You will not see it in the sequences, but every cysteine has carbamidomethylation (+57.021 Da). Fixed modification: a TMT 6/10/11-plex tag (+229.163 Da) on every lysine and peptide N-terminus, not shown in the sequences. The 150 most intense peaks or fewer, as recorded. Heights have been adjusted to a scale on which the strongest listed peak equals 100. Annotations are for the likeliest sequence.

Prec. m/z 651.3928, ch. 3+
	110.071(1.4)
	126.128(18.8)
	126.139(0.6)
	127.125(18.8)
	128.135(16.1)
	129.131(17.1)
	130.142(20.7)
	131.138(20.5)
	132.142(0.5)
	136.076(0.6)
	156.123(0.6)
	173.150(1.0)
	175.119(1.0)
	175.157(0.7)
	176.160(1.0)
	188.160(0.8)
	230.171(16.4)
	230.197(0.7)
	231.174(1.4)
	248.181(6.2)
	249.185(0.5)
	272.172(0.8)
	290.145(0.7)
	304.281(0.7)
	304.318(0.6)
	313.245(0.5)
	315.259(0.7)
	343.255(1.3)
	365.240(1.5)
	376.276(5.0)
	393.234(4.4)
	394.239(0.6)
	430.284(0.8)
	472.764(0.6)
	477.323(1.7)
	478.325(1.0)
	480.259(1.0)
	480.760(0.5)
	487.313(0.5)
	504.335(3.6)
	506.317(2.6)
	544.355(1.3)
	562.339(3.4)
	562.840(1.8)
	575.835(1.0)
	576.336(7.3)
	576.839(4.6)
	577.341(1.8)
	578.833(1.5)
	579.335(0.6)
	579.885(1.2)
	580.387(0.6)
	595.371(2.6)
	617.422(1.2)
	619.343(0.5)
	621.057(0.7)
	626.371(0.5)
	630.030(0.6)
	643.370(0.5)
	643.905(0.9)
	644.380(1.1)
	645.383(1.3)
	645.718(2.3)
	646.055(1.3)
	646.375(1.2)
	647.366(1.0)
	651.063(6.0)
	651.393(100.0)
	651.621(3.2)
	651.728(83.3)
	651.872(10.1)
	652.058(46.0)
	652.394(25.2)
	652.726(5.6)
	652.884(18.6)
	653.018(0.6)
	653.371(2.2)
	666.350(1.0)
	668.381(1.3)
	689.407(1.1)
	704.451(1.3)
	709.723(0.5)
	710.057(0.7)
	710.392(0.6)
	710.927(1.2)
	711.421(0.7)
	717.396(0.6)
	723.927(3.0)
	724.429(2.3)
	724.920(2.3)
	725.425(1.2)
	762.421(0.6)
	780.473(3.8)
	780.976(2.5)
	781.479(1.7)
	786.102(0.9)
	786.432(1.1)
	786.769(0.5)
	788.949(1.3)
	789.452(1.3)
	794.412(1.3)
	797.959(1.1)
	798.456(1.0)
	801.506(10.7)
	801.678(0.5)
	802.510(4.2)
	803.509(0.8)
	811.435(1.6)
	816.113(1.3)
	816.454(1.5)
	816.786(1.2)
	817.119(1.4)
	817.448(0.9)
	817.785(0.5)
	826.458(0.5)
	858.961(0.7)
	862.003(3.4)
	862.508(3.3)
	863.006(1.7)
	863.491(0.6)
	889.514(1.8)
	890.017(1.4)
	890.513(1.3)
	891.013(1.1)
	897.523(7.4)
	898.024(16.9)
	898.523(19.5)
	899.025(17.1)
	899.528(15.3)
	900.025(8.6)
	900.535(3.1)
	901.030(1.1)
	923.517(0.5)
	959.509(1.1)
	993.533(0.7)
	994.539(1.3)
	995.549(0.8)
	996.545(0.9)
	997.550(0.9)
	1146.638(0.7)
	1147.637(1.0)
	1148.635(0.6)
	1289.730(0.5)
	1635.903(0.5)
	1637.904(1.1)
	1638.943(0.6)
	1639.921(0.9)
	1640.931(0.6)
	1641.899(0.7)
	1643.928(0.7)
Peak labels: [(126.128, "reporter"), (127.125, "reporter"), (128.135, "reporter"), (129.131, "reporter"), (130.142, "reporter"), (131.138, "reporter"), (132.142, "reporter M+1"), (136.076, "imm Y"), (230.171, "cleaved tag"), (231.174, "cleaved tag M+1"), (365.240, "a1"), (376.276, "y1"), (393.234, "b1"), (394.239, "b1 M+1"), (487.313, "y2-NH3"), (504.335, "y2"), (506.317, "b2"), (576.336, "b5(2+)"), (576.839, "b5(2+) M+1"), (577.341, "b5(2+) M+2"), (579.885, "y6(2+)"), (580.387, "y6(2+) M+1"), (617.422, "y3"), (645.383, "parent-H2O(3+)"), (645.718, "parent-NH3(3+)"), (646.055, "parent-NH3(3+) M+1"), (651.393, "parent(3+)"), (651.728, "parent(3+) M+1"), (652.058, "parent(3+) M+2"), (652.394, "parent(3+) M+3"), (666.350, "b3"), (668.381, "b7(2+)"), (704.451, "y4"), (723.927, "y8(2+)"), (724.429, "y8(2+) M+1"), (724.920, "b8(2+)"), (725.425, "b8(2+) M+1"), (780.473, "y9(2+)"), (780.976, "y9(2+) M+1"), (781.479, "y9(2+) M+2"), (788.949, "b9(2+)"), (789.452, "b9(2+) M+1"), (794.412, "b4"), (801.506, "y5"), (802.510, "y5 M+1"), (803.509, "y5 M+2")]
Top hit: YICQKPSIQK (very high, 99%)
Modifications: only the fixed ones
Chemical formula: C80[13C]12H153N18[15N]3O22S
Theoretical neutral mass: 1951.1533 Da
Matched intensity: 67%
Neutral mass: 1951.157 Da
Residues whose order the peaks leave open: none

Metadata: Source species: Rattus norvegicus. Sample details: material: adenohypophysis; multiplexed conditions: negative control and GnRH (gonadorelin) treated. Enzyme used for proteolysis: trypsin. The mass spectrometer used was Q Exactive HF, with HCD as the fragmentation method.